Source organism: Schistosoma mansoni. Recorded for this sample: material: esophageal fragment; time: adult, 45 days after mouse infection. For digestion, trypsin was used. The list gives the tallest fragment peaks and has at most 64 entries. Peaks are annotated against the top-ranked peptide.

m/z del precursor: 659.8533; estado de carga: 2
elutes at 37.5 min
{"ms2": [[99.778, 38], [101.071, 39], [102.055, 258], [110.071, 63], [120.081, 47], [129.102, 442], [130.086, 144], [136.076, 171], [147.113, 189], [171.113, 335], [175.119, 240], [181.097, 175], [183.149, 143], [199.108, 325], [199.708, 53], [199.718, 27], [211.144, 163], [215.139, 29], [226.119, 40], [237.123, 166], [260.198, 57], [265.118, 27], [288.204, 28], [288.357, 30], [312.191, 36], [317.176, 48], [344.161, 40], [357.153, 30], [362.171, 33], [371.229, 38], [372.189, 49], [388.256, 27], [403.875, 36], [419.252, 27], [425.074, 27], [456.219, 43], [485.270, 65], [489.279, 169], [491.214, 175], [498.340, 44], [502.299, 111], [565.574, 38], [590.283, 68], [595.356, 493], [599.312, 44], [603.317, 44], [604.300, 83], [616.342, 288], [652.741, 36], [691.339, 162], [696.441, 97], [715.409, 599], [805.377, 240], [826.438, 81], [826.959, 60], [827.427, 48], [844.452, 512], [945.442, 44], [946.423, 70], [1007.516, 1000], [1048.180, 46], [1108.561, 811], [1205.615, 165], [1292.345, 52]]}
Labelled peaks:
mz,ion
101.071,immonium Q
102.055,immonium E
129.102,y1-H2O+
130.086,y1-NH3+
136.076,immonium Y
147.113,y1+
171.113,internal-PT-CO
181.097,internal-PT-H2O
183.149,a2+
199.108,internal-PT
211.144,b2+
237.123,internal-TY-CO
260.198,y2+
265.118,internal-TY
312.191,b3+
344.161,internal-PTY-H2O
357.153,internal-NNQ
362.171,internal-PTY
371.229,y3-NH3+
388.256,y3+
456.219,internal-VNNQ
485.270,y4-NH3+
491.214,internal-PTYE
502.299,y4+
590.283,internal-PTYEV
599.312,y5-NH3+
603.317,y10++
604.300,b5+
616.342,y5+
715.409,y6+
826.438,y7-H2O+
827.427,y7-NH3+
844.452,y7+
1007.516,y8+
1108.561,y9+
1205.615,y10+
Matches:
  IPTYEVNNQIK (0.99)
Mods: none | Chemical formula: C59H95N15O19 | Precursor mass error: -0.6 ppm | Explained intensity: 75% | Cleavages seen: 10 of 10 | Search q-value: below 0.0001 | Protein's organism: Schistosoma mansoni | Neutral mass: 1317.692 Da